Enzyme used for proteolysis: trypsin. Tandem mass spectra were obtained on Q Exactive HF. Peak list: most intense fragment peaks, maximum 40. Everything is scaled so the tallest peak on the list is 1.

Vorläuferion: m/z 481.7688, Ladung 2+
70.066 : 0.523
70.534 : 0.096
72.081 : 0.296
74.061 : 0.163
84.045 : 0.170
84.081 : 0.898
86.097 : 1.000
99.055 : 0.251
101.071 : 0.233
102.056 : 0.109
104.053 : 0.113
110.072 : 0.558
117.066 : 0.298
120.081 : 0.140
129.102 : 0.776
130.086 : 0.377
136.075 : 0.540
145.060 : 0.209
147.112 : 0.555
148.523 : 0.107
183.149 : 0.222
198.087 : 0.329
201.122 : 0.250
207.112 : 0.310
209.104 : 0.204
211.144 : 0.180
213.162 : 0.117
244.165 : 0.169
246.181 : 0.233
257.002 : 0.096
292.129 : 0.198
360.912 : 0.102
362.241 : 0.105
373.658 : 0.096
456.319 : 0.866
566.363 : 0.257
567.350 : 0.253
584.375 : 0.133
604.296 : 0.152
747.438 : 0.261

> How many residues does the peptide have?
The peptide has 9 residues.

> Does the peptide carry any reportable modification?
No reportable modification.

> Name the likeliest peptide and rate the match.
* GSAYQPIVK: very high, 99%

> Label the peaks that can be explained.
imm P 70.066 | imm V 72.081 | imm Q-NH3 84.045 | imm K-NH3 84.081 | imm L/I 86.097 | imm Q 101.071 | a2 117.066 | y1-H2O 129.102 | y1-NH3 130.086 | imm Y 136.075 | b2 145.060 | y1 147.112 | PI-CO internal 183.149 | b3-H2O 198.087 | PI internal 211.144 | y2 246.181 | YQ internal 292.129 | y4 456.319 | y5-NH3 567.350 | y5 584.375 | y6 747.438

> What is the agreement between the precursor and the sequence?
The m/z calculates to 481.7689, so the error is -0.2 ppm.

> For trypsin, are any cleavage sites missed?
Missed sites: 0.

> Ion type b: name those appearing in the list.
b2.

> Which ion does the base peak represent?
m/z 86.097 is labelled imm L/I, which refers to the immonium ion of leucine or isoleucine.